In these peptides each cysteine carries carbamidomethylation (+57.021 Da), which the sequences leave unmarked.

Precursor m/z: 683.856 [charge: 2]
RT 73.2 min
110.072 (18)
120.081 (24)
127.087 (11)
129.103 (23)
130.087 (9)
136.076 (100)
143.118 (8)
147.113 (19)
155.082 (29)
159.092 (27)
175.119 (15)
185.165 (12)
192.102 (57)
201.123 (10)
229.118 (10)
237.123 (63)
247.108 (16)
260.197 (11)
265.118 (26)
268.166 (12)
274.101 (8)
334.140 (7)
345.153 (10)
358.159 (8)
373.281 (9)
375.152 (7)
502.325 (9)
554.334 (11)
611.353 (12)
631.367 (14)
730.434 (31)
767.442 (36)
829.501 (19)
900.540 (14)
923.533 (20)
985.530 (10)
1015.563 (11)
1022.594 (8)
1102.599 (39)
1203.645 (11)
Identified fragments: y1-18 at 129.103; y1-17 at 130.087; imm(Y) at 136.076; y1 at 147.113; internal-VE-28 at 201.123; internal-VE at 229.118; a2 at 237.123; b2-18 at 247.108; y2 at 260.197; b2 at 265.118; b3-18 at 334.140; internal-VEE at 358.159; y3 at 373.281; internal-TSDA at 375.152; y4 at 502.325; y5 at 631.367; y6 at 730.434; y7 at 829.501; y8 at 900.540; y9 at 1015.563; y10 at 1102.599; y11 at 1203.645
Rank 1: YTSDAVVEEILK
Estimated confidence: 99%
Modified residues: none
Calculated monoisotopic mass: 1365.7028 Da
Backbone bonds with an ion: 11 of 11
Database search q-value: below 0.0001
Source protein: Response regulator/adenylate cyclase (MXAN_7396, Q1CVS0)
Position in protein: 285-296
Observed mass: 1365.697 Da

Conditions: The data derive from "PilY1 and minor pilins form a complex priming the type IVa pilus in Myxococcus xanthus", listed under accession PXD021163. The sample derives from Myxococcus xanthus DK 1622. Conditions of this sample: strain: DK1622 derivative. Enzyme: trypsin. The mass spectrometer used for acquisition was Q Exactive.